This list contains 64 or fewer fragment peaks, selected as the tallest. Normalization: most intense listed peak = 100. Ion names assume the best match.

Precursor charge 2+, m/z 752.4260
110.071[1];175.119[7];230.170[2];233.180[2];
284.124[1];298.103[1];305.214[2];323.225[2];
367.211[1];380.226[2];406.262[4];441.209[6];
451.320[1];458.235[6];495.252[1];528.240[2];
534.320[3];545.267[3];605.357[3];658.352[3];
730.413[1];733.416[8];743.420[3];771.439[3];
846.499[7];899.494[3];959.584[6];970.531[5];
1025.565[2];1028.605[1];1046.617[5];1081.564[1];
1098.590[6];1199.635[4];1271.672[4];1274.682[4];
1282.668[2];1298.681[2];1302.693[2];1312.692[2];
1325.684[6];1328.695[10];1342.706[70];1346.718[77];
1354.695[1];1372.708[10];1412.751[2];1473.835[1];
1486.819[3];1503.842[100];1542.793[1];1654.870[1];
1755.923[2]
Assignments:
m/z 175.119: y1
m/z 458.235: y4
m/z 545.267: y5
m/z 658.352: y6
m/z 771.439: y7
m/z 899.494: y8
m/z 970.531: y9
m/z 1098.590: y10
m/z 406.262: b1
m/z 534.320: b2
m/z 605.357: b3
m/z 733.416: b4
m/z 846.499: b5
m/z 959.584: b6
m/z 1046.617: b7
m/z 441.209: y4-NH3
m/z 528.240: y5-NH3
m/z 1081.564: y10-NH3
m/z 1028.605: b7-H2O
m/z 743.420: parent-H2O++
m/z 1503.842: parent
m/z 284.124: PGE internal
m/z 305.214: whole tag
ID: (+304.21)-TQAQLLSPGER
P(correct): 99%
Mass error: -0.2 ppm
Backbone bonds with an ion: 8 of 10
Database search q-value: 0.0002
Taxon: Rattus norvegicus
Residues whose order the peaks leave open: P8-E10

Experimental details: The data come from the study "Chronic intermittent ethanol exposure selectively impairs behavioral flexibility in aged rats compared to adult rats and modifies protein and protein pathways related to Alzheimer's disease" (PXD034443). Sample from Rattus norvegicus. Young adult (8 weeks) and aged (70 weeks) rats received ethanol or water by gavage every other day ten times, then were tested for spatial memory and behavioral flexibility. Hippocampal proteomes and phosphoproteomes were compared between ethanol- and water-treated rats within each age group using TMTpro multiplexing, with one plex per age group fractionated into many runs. Sample conditions: material: hippocampus; time: aged (70 weeks old at start); tmt mix: ethanol gavage and water gavage rats; fraction: 23. Proteolysis was carried out with trypsin. The mass spectrometer was Q Exactive HF.